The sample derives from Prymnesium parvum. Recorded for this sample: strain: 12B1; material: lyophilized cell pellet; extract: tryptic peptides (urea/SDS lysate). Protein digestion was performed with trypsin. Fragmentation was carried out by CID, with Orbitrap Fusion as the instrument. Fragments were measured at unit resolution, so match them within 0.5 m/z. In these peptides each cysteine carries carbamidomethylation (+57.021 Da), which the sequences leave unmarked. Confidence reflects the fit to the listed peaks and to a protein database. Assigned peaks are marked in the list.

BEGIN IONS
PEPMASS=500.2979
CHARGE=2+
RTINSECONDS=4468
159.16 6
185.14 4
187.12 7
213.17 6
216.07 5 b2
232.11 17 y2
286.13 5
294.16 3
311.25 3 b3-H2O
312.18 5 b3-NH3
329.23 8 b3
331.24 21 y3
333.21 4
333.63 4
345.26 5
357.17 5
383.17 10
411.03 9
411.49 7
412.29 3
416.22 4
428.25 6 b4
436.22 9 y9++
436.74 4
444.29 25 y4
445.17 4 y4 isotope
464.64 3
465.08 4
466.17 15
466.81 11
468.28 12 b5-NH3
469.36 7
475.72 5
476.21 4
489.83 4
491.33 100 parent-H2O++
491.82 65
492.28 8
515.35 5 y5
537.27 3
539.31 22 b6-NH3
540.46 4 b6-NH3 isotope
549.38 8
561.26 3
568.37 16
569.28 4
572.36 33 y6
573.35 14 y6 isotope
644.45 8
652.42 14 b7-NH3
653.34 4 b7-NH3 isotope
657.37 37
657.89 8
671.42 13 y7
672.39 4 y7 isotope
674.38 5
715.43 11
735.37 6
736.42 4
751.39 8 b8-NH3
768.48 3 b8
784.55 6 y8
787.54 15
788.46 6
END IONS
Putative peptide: QSIVGAIVGR
Posterior probability: 99%
Could also be: n/a
Mods: none; Error: -6.0 ppm; Intensity explained: 50%; Bond coverage: 8 of 9; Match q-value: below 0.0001; Protein match: enoyl-[acyl-carrier-protein] reductase (AB1Y20_017248, A0AB34JLX0); Species: Prymnesium parvum; Observed mass: 998.581 Da; Order not shown by the fragments: G9-R10